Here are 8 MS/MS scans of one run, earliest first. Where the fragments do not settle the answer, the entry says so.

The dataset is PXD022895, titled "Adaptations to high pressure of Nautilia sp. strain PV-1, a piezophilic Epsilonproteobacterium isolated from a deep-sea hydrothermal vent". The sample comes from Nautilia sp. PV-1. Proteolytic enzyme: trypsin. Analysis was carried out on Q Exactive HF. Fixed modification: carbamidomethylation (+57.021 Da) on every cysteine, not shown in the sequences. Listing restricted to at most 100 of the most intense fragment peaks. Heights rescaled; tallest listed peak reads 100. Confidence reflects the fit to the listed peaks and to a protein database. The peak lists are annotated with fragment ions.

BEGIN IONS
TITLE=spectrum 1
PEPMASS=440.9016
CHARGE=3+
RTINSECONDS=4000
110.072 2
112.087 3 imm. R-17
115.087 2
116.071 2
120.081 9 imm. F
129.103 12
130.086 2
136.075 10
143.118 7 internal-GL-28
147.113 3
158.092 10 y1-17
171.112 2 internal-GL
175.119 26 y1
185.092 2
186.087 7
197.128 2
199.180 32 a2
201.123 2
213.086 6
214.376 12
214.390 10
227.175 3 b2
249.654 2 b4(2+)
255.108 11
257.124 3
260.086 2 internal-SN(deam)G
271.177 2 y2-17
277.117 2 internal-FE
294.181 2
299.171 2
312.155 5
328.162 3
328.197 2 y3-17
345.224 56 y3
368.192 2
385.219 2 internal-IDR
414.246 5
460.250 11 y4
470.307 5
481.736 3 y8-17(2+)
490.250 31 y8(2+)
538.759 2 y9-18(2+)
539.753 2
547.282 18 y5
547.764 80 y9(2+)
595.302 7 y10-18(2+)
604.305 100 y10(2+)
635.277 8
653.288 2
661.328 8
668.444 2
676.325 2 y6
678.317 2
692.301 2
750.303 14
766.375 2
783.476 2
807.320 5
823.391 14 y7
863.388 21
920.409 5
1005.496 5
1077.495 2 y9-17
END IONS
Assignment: IIDRFESN(deam)GLR
Chance of being right: 99%
Formula: C57H93N17O19
Precursor error: -0.3 ppm
Observed mass: 1319.683 Da

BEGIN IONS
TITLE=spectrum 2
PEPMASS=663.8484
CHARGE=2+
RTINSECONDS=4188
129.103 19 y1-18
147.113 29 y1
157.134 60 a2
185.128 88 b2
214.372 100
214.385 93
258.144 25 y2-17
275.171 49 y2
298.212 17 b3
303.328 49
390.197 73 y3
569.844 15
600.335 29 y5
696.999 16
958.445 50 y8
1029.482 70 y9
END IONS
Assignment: ALIAEDNPIN(deam)QK
Chance of being right: 98%
Formula: C57H95N15O21
Precursor error: -0.3 ppm
Observed mass: 1325.682 Da

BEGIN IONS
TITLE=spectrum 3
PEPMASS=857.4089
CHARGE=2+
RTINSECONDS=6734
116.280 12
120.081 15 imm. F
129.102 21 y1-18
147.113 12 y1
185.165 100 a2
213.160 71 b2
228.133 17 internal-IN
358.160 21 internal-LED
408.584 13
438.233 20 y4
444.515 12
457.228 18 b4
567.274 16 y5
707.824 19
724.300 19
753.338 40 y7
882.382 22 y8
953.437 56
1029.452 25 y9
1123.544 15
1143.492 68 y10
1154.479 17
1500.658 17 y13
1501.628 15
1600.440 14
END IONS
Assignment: VLEDINFEADEYAGK isolated at M+1
Chance of being right: 99%
Formula: C76H113N17O28
Observed mass: 1712.803 Da (M+1 peak)

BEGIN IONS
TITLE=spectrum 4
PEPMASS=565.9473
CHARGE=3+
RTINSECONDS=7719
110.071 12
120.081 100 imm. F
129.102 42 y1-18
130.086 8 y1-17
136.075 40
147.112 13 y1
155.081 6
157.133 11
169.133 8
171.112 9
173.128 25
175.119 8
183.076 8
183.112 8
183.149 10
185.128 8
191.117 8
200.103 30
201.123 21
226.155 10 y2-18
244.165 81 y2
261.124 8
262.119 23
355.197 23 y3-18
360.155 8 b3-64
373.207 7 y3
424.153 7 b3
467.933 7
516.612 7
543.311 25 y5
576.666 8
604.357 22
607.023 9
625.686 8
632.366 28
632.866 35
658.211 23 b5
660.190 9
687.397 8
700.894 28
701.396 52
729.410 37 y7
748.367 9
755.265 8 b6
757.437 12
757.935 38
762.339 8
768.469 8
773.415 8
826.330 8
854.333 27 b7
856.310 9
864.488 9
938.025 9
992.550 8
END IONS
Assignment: M(ox)EFPDPVISVAVEPK and a sodium ion in place of a proton (+21.982 Da), position not fixed by the fragments
Chance of being right: 90%
Observed mass: 1694.820 Da

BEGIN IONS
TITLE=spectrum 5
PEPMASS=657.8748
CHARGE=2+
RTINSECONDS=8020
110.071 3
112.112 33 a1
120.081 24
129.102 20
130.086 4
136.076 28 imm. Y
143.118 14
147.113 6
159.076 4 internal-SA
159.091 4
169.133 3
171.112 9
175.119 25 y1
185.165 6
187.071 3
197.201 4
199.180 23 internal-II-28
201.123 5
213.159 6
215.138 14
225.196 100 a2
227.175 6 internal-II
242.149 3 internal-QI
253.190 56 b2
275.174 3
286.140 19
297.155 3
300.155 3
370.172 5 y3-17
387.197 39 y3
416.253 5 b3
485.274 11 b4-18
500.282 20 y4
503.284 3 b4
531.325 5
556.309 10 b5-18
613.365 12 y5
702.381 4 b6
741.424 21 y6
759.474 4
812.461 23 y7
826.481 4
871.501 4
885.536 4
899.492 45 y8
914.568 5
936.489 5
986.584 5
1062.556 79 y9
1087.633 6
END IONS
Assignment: (+26)-LLYSAQIIPDR
Chance of being right: 85%
Precursor error: +0.5 ppm
Observed mass: 1313.735 Da

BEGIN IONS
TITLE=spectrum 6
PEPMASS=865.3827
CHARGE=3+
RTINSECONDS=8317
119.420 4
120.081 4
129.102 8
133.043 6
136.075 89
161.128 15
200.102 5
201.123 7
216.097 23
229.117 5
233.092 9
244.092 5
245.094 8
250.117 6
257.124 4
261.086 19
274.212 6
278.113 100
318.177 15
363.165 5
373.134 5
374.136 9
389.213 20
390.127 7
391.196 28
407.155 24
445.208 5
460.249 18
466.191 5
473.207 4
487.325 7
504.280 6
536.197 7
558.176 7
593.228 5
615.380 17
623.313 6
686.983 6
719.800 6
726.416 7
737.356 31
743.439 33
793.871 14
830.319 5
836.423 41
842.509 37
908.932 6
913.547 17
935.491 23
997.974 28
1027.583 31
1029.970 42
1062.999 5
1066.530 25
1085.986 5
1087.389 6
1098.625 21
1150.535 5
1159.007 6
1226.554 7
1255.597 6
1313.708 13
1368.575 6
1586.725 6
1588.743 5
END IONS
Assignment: no reliable match
Observed mass: 2593.126 Da

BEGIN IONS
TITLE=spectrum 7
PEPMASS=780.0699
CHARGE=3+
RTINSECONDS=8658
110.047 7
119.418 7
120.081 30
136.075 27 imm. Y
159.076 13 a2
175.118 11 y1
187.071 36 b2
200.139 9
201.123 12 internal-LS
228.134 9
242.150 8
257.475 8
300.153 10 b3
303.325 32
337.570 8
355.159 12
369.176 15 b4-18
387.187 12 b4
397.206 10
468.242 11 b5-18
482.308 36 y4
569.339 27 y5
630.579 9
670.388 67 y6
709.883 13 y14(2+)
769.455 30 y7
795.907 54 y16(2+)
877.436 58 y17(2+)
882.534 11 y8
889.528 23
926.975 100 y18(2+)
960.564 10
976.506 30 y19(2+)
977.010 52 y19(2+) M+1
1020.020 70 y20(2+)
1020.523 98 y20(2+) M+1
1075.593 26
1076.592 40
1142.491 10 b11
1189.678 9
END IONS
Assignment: DALSVVYGDAEVGSALVTSPIPR and a sodium ion in place of a proton (+21.982 Da), position not fixed by the fragments
Chance of being right: 90%
Observed mass: 2337.188 Da

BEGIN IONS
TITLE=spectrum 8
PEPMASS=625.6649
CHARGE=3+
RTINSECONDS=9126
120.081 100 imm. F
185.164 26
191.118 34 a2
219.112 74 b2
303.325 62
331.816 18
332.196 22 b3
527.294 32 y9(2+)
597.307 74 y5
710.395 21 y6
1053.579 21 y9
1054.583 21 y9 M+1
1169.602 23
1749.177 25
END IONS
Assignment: AFLVFEDPFVILHN(deam)GR
Chance of being right: 80%
Observed mass: 1873.973 Da